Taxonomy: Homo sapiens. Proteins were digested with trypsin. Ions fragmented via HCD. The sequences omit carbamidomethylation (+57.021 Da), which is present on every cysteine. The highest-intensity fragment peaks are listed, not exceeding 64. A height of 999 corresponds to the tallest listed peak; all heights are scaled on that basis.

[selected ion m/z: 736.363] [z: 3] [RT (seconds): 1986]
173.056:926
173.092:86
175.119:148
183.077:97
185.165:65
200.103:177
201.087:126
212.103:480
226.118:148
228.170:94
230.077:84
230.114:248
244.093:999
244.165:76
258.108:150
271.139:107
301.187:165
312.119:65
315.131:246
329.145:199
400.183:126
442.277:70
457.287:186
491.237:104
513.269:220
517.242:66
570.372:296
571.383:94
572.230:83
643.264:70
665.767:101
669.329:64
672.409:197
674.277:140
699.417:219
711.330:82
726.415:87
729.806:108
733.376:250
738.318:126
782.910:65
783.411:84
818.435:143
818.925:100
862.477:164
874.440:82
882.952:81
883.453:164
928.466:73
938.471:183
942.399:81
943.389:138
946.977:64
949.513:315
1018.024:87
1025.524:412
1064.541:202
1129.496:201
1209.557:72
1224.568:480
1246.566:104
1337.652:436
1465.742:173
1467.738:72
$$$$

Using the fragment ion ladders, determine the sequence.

The uncharged mass of the precursor at m/z 736.363 (3+) is 2206.067 Da.

y ladder as read from the C-terminus, with water plus a proton (19.018) as the base:
y(n) 301.187: +282.169 = residues not identified by this step
y(n) 457.287: +156.100 = R
y(n) 570.372: +113.085 = L/I
y(n) 699.417: +129.045 = E
y(n) 862.477: +163.060 = Y
y(n) 949.513: +87.036 = S
y(n) 1064.541: +115.028 = D
y(n) 1224.568: +160.027 = C(+57.02)
y(n) 1337.652: +113.084 = L/I
y(n) 1465.742: +128.090 = K
From the end of the y ladder to the whole peptide (MH+): 741.33 = residues not identified by this step

b series | from N-terminus | start H+ (1.007):
b(n) 173.056: +172.049 = a gap that may be D + G (this step gives no order)
b(n) 244.093: +71.037 = A
b(n) 315.131: +71.038 = A
b(n) 572.230: +257.099 = a gap that may be A + W, or C(+57.02) + P, or E + Q (this step gives no order)
b(n) 643.264: +71.034 = A

Given the precursor mass, the b ion at 643.264 and the y ion at 1465.742 break bonds that are 99.08 apart: V

From these steps alone: [172.049 Da]AA[257.099 Da]AVKLCDSYELR[282.169 Da]. Leu and Ile weigh the same, so both are written L.

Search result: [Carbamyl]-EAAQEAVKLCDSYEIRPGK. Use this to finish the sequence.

The gap of 172.049 is [Carbamyl]-E, calculated 172.048.
The gap of 257.099 is QE, calculated 257.101.
The gap of 282.169 is PGK, calculated 282.169.
Its calculated mass is 2206.069 Da, and the precursor gives 2206.067.

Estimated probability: 0.99
Interpreted peaks:
y3: 301.187
y4: 457.287
y5: 570.372
y6: 699.417
y7: 862.477
y8: 949.513
y9: 1064.541
y10: 1224.568
y11: 1337.652
y11(2+): 669.329
y12: 1465.742
y12(2+): 733.376
y13(2+): 782.910
y14(2+): 818.435
y15(2+): 882.952
y16(2+): 946.977
y18(2+): 1018.024
b1: 173.056
b2: 244.093
b3: 315.131
b5: 572.230
b6: 643.264
y15-NH3(2+): 874.440
y16-NH3(2+): 938.471
int. EA-CO: 173.092
int. EA-H2O: 183.077
int. AQ: 200.103
int. EA: 201.087
int. VK: 228.170
int. QE-CO: 230.114
int. QE: 258.108
int. AAQ: 271.139
int. AQE: 329.145
int. AAQE: 400.183
int. KLCD: 517.242
y13(2+) isotope: 783.411
y15(2+) isotope: 883.453